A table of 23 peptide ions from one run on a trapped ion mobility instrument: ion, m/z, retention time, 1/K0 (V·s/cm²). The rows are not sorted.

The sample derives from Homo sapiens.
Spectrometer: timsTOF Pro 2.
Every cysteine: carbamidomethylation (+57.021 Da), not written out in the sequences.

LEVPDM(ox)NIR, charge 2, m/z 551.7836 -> 1/K0 0.903, RT 50.7 min
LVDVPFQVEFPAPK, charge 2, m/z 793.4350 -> 1/K0 1.065, RT 88.7 min
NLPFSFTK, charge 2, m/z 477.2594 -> 1/K0 0.840, RT 67.4 min
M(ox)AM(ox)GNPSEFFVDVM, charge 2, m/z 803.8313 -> 1/K0 1.045, RT 94.7 min
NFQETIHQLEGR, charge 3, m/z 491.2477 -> 1/K0 0.791, RT 59.0 min
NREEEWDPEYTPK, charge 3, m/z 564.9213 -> 1/K0 0.870, RT 46.2 min
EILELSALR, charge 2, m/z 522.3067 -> 1/K0 0.884, RT 71.9 min
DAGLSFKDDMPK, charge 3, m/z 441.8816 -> 1/K0 0.813, RT 56.4 min
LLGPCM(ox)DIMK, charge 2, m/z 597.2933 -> 1/K0 0.939, RT 58.7 min
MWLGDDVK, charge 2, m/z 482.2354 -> 1/K0 0.857, RT 58.1 min
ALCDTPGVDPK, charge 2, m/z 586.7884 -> 1/K0 0.924, RT 40.7 min
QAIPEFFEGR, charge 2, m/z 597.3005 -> 1/K0 0.909, RT 68.4 min
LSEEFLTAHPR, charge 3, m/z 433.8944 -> 1/K0 0.783, RT 50.1 min
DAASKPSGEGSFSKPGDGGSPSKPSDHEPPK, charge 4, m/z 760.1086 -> 1/K0 0.977, RT 29.3 min
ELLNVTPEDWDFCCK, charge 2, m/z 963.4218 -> 1/K0 1.140, RT 85.1 min
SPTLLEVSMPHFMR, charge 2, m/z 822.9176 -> 1/K0 1.082, RT 68.0 min
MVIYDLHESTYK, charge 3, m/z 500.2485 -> 1/K0 0.845, RT 56.5 min
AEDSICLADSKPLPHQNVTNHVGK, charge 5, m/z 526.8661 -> 1/K0 0.870, RT 46.9 min
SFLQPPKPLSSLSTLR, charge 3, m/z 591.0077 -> 1/K0 0.860, RT 77.2 min
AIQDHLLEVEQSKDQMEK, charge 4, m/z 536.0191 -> 1/K0 0.878, RT 55.5 min
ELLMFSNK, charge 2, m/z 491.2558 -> 1/K0 0.850, RT 62.0 min
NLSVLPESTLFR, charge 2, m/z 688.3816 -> 1/K0 1.001, RT 81.9 min
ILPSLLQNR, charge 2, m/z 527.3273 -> 1/K0 0.891, RT 62.2 min